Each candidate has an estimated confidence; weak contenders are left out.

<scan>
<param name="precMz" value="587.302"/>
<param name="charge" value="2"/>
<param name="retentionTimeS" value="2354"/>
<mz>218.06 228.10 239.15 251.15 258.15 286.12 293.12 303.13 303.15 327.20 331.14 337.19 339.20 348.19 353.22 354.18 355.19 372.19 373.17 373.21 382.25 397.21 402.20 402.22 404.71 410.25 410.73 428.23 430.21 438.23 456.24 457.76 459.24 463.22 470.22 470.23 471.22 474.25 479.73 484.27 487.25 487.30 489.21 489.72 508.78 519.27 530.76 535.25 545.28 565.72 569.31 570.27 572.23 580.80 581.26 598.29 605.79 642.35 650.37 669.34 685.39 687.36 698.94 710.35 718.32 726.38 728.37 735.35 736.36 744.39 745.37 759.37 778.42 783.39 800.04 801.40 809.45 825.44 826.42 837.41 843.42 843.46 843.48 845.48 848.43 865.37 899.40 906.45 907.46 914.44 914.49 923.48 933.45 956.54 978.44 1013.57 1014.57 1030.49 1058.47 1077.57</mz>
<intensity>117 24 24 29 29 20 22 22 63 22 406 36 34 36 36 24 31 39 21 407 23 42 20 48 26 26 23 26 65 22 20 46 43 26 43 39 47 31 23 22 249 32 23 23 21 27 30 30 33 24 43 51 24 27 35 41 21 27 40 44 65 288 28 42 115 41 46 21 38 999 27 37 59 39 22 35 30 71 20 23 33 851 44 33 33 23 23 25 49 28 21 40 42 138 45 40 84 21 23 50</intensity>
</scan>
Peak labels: y_3 373.21, y_4 487.25, y_6 687.36, y_7 744.39, y_8 843.46, y_9 956.54, y_10 1013.57, b_2 218.06, b_3 331.14, b_4 430.21, b_8 801.40, y_2-18 258.15, y_3-18 355.19, y_4-17 470.23, y_7-18 726.38, y_8-18 825.44, y_8-17 826.42, b_6-18 570.27, b_7-18 669.34, b_8-18 783.39, a_3 303.15, a_4 402.22, internal GIVG 327.20, internal GTVN 372.19
Possible sequences:
1) C[+57.0215]GIVGTVNPEK (confidence 99%)
Formula: C49H84N14O17S
Bonds covered: 7 of 10
Residues the ladder does not order: T6-V7, P9-K11

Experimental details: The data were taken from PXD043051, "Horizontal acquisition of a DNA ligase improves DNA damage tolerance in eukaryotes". Sample: Adineta vaga. Digest: trypsin. Spectra were acquired on timsTOF Pro.